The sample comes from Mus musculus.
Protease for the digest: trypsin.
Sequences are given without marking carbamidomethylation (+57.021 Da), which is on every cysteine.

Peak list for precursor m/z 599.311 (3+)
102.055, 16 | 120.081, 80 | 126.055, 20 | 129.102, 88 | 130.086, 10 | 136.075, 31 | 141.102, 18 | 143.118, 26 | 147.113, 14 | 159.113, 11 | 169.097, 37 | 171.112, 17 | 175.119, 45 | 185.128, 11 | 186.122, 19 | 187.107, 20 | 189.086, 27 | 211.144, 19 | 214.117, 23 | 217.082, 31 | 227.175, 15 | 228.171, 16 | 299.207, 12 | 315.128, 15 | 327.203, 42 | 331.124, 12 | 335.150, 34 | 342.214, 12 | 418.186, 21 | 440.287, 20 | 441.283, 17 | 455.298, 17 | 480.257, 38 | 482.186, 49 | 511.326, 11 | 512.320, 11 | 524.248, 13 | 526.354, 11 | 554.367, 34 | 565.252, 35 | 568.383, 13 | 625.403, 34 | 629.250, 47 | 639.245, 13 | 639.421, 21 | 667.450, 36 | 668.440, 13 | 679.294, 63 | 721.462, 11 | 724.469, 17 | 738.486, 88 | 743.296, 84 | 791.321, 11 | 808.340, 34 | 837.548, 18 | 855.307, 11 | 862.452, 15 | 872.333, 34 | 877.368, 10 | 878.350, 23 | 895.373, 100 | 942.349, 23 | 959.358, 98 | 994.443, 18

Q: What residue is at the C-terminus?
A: Arginine, symbol R.

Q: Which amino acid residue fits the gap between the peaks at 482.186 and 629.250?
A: Difference 147.064, in line with phenylalanine (F) (residue mass 147.068).

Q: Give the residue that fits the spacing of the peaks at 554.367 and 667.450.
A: gap=113.083; residue=leucine or isoleucine (L/I); residue mass=113.084

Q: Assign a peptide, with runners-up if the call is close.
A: VKNVLLAVSENFM(ox)CR (0.99)

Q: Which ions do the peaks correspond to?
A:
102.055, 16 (immonium E) | 120.081, 80 (immonium F) | 126.055, 20 (n/a) | 129.102, 88 (n/a) | 130.086, 10 (n/a) | 136.075, 31 (n/a) | 141.102, 18 (n/a) | 143.118, 26 (int. AV-CO) | 147.113, 14 (n/a) | 159.113, 11 (int. VS-CO) | 169.097, 37 (int. VS-H2O) | 171.112, 17 (int. AV) | 175.119, 45 (y1) | 185.128, 11 (int. LA) | 186.122, 19 (int. NV-CO) | 187.107, 20 (int. VS) | 189.086, 27 (int. SE-CO) | 211.144, 19 (b2-NH3) | 214.117, 23 (int. NV) | 217.082, 31 (int. SE) | 227.175, 15 (int. LL) | 228.171, 16 (b2) | 299.207, 12 (n/a) | 315.128, 15 (y4^2+) | 327.203, 42 (int. NVL) | 331.124, 12 (int. SEN) | 335.150, 34 (y2) | 342.214, 12 (b3) | 418.186, 21 (y3-CH4SO) | 440.287, 20 (int. NVLL) | 441.283, 17 (b4) | 455.298, 17 (int. KNVL) | 480.257, 38 (n/a) | 482.186, 49 (y3) | 511.326, 11 (n/a) | 512.320, 11 (n/a) | 524.248, 13 (n/a) | 526.354, 11 (n/a) | 554.367, 34 (b5) | 565.252, 35 (y4-CH4SO) | 568.383, 13 (n/a) | 625.403, 34 (n/a) | 629.250, 47 (y4) | 639.245, 13 (n/a) | 639.421, 21 (n/a) | 667.450, 36 (b6) | 668.440, 13 (n/a) | 679.294, 63 (y5-CH4SO) | 721.462, 11 (b7-NH3) | 724.469, 17 (n/a) | 738.486, 88 (b7) | 743.296, 84 (y5) | 791.321, 11 (n/a) | 808.340, 34 (y6-CH4SO) | 837.548, 18 (b8) | 855.307, 11 (y6-NH3) | 862.452, 15 (n/a) | 872.333, 34 (y6) | 877.368, 10 (n/a) | 878.350, 23 (n/a) | 895.373, 100 (y7-CH4SO) | 942.349, 23 (y7-NH3) | 959.358, 98 (y7) | 994.443, 18 (y8-CH4SO)

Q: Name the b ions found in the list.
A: b2, b3, b4, b5, b6, b7 and b8.

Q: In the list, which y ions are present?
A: y1, y2, y3, y4, y5, y6 and y7.